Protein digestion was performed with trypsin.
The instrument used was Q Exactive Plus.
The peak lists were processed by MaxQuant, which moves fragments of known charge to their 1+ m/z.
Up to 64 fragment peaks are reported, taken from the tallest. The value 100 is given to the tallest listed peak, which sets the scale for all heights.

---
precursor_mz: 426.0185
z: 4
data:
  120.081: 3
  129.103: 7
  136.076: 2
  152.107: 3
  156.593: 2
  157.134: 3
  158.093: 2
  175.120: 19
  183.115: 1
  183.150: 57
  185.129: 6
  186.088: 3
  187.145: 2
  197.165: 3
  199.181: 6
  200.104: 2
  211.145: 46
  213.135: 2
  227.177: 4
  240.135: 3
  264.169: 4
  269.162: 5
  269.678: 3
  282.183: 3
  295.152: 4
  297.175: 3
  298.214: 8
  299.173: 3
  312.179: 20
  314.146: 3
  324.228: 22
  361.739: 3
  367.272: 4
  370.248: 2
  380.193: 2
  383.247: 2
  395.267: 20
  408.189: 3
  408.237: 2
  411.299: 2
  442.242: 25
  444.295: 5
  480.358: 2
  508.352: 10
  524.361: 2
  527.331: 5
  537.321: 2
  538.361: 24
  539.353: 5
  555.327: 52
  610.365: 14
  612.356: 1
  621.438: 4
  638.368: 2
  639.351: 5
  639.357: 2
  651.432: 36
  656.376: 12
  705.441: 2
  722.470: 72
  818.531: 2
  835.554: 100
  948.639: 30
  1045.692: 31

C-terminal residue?
R, arginine.

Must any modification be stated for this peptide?
Modifications to report: none.

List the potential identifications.
KQANLTPLLAILLHR
Reliability: confident, 99%

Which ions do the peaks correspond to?
y7 at 835.554, y6 at 722.470, internal-PL-CO at 183.150, b5 at 555.327, internal-PL at 211.145, y5 at 651.432, y9 at 1045.692, y8 at 948.639, b4 at 442.242, internal-PLL at 324.228, y2 at 312.179, internal-PLLA at 395.267, y1 at 175.120, b6 at 656.376, internal-PLLAI at 508.352, internal-LLA at 298.214, internal-LL-CO at 199.181, internal-LA at 185.129, a5 at 527.331, b6-NH3 at 639.351, b5-H2O++ at 269.162, internal-LL at 227.177, y2-NH3 at 295.152, internal-PLLAIL at 621.438, b2-NH3 at 240.135, internal-LA-CO at 157.134, y4++ at 269.678, y6++ at 361.739, internal-AN at 186.088, b2-H2O++ at 120.081, internal-ANL at 299.173, internal-QAN at 314.146, internal-LLAI at 411.299, y3-NH3 at 408.237, y6-NH3 at 705.441, y1-NH3 at 158.093, y7-NH3 at 818.531, y3++ at 213.135, internal-QA at 200.104, b6-H2O at 638.368, y2++ at 156.593, b5-H2O at 537.321